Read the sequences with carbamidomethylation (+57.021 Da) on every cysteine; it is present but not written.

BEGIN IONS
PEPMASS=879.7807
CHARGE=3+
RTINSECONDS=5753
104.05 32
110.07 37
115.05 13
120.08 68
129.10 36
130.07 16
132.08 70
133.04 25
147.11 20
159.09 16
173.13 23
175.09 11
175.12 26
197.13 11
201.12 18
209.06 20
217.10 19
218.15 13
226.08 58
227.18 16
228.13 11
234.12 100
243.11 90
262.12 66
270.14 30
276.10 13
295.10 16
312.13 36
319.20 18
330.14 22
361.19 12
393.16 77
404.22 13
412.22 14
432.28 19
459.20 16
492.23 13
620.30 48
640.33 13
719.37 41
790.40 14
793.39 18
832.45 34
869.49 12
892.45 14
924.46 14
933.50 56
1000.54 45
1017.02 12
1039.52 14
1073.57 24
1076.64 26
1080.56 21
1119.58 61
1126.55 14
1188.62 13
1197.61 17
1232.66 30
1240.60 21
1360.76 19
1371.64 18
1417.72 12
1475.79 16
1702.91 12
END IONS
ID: NFMVINSVAFDHADPSIFTVLTAK
Chance of being right: 0.90
Chemical formula: C121H185N29O35S; Calculated monoisotopic mass: 2636.3309 Da; Precursor error: -4.0 ppm; Backbone bonds with an ion: 9 of 23; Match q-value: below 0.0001; From protein: Homogentisate 1,2-dioxygenase (HGD, Q93099); Location: 281-304; Species: Homo sapiens; Observed mass: 2636.320 Da
Ions assigned: 234.12: a2, 393.16: b3, 120.08: imm F, 262.12: b2, 110.07: imm H, 129.10: y1-H2O, 104.05: imm M, 1076.64: y10, 1073.57: y20++, 147.11: y1, 432.28: y4, 201.12: y2-NH3, 319.20: y3, 492.23: b4, 218.15: y2, 1188.62: y22++, 1017.02: y19++
Apparently also in the isolation window: NQSFCPTVNLDKLWTLVSEQTR, charge 3, m/z 879.44; its peaks: 175.12: y1, 243.11: b2, 330.14: b3, 404.22: y3, 620.30: y5, 719.37: y6, 832.45: y7, 933.50: y8, 1119.58: y9, 1232.66: y10, 1360.76: y11, 1475.79: y12, 1702.91: y14

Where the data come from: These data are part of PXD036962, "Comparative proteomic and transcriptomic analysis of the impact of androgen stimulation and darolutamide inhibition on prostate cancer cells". Species: Homo sapiens. Conditions of this sample: strain: VCaP; material: prostate cancer cell line. Digestion enzyme: trypsin. MS instrument: Q Exactive Plus | fragmentation: HCD.